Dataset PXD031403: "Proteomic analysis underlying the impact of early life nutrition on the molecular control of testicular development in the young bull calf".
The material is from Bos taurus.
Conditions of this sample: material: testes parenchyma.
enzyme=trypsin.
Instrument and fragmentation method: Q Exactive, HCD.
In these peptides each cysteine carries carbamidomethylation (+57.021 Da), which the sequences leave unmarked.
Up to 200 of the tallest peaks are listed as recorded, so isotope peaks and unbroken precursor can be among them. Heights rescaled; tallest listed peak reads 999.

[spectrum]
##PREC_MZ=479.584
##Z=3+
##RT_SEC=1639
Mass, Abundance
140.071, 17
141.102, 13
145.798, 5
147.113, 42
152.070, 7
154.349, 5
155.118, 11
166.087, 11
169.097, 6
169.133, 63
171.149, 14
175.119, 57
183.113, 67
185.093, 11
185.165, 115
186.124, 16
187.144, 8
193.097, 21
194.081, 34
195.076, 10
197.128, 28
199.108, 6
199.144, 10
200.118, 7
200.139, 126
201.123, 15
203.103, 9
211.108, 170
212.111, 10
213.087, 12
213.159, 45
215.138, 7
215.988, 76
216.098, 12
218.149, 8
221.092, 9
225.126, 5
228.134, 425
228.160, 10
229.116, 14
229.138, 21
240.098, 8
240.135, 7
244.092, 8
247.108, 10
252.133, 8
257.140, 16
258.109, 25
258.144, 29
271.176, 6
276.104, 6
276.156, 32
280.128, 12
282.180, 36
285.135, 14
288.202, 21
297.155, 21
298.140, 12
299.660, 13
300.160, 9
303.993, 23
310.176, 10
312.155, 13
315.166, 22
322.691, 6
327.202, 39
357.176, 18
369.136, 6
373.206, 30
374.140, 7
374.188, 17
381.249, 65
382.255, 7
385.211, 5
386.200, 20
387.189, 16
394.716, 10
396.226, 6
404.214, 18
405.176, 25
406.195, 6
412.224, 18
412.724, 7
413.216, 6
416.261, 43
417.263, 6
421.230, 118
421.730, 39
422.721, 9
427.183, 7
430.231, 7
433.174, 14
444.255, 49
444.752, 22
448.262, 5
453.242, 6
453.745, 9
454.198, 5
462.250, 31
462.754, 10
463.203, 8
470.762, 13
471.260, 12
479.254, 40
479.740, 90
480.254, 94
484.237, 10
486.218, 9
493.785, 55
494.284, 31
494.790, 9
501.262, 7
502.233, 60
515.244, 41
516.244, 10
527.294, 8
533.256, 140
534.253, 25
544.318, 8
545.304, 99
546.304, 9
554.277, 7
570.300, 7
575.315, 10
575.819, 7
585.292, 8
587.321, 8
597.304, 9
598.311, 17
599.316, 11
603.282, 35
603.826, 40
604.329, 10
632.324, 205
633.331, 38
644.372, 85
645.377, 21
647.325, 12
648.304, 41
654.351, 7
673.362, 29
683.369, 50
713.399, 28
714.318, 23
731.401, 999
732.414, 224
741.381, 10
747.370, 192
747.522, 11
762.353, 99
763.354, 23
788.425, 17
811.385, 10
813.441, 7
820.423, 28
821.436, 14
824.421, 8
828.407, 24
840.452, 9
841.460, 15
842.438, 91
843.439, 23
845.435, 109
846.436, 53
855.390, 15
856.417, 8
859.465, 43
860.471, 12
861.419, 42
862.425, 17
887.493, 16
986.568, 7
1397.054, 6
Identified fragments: y1 147.113; y2-H2O 200.139; y2-NH3 201.123; a2 203.103; b2-H2O 213.087; y2 218.149; y7-NH3(2+) 386.200; y7(2+) 394.716; b4-H2O 433.174; y9(2+) 493.785; y9(2+) isotope 494.284; y9(2+) 2nd isotope 494.790; y10(2+) 575.315; y10(2+) isotope 575.819; y11(2+) 603.826; y11(2+) isotope 604.329; y12(2+) 654.351; y7 788.425; y8 887.493; y9 986.568
Potential peptides: {"ETGYVVERPSTAK": 0.90}
Modifications: none; Matched intensity: 7%; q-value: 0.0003
Likely interfering peptide: LNVVEQEK (2+), giving b2 228.134; y2 276.156; b3 327.202; y3 404.214; y4 533.256; y5 632.324; b6 683.369; y7 845.435